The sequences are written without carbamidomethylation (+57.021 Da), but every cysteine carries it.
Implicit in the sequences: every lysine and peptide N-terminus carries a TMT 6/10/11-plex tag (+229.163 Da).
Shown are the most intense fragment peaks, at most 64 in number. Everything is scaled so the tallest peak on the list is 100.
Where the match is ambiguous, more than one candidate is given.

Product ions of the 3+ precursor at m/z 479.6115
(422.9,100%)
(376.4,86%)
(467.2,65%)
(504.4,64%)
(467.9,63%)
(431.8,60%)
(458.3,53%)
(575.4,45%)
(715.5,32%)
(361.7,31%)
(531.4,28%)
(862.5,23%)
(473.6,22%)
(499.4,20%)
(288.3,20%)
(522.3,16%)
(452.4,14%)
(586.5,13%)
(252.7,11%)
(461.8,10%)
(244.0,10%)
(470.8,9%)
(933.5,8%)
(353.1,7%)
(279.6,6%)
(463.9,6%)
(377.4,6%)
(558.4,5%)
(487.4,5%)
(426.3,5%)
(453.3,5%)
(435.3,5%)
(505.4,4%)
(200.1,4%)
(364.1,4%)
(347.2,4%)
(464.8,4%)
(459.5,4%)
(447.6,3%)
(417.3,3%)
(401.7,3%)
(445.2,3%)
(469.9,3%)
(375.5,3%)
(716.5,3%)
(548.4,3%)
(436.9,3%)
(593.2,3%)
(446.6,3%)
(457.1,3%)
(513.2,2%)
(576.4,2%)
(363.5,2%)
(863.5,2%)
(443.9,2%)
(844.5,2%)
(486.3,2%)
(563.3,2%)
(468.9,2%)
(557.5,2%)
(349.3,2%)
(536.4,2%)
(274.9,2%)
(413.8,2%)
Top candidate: VGLSEM(+15.99)AQK
Certainty: 99%
Precursor error: +1.1 ppm; Cleavages seen: 6 of 8; Observed mass: 1435.813 Da
Marked peaks: 252.7 (y2++); 288.3 (y3++); 361.7 (y4++); 376.4 (y1); 377.4 (y1 isotope); 422.9 (b6-H2O++); 426.3 (y5++); 431.8 (b6++); 458.3 (b7-H2O++); 467.2 (b7++); 469.9 (y6++); 473.6 (precursor-H2O+++); 487.4 (y2-NH3); 499.4 (b3); 504.4 (y2); 505.4 (y2 isotope); 522.3 (b8-H2O++); 531.4 (b8++); 557.5 (y3-H2O); 575.4 (y3); 576.4 (y3 isotope); 586.5 (b4); 715.5 (b5); 716.5 (b5 isotope); 844.5 (b6-H2O); 862.5 (b6); 863.5 (b6 isotope); 933.5 (b7)

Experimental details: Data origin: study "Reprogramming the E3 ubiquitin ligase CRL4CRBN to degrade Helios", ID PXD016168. The sample was sourced from Homo sapiens. Sample conditions: run type: fraction series; strain: Jurkat; material: cells; health: T-cell acute lymphoblastic leukemia cell line; time: 4 hours; tmt channels: vehicle (DMSO) x3, ALV1 1 µM, ALV2 1 µM; fraction: 19. Protein digestion was performed with trypsin. Tandem mass spectra were obtained on Orbitrap Fusion Lumos by means of CID fragmentation. Fragment m/z values are accurate only to about 0.5.